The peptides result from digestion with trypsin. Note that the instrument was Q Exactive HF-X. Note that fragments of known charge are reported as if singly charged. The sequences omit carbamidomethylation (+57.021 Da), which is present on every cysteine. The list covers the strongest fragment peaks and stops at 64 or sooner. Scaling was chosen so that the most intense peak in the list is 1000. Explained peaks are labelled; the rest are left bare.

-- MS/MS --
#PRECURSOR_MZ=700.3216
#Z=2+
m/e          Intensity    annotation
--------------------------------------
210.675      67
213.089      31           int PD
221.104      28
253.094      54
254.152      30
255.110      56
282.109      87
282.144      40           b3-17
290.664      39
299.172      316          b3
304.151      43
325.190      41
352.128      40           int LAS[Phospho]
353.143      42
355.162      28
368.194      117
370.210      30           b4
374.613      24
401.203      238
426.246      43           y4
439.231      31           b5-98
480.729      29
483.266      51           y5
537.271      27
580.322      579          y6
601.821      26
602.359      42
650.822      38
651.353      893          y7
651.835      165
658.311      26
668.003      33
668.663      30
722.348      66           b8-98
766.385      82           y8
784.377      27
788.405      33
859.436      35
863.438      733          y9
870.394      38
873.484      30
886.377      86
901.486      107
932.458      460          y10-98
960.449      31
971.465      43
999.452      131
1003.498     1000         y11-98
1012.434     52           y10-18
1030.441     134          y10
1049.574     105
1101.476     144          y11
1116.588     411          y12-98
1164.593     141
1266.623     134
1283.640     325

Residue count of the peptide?
Its length is 14 residues.

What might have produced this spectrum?
GQLAS[Phospho]PDAPGPGPR (confidence 0.99)

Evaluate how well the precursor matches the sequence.
The calculated m/z is 700.3219, so the error is -0.5 ppm.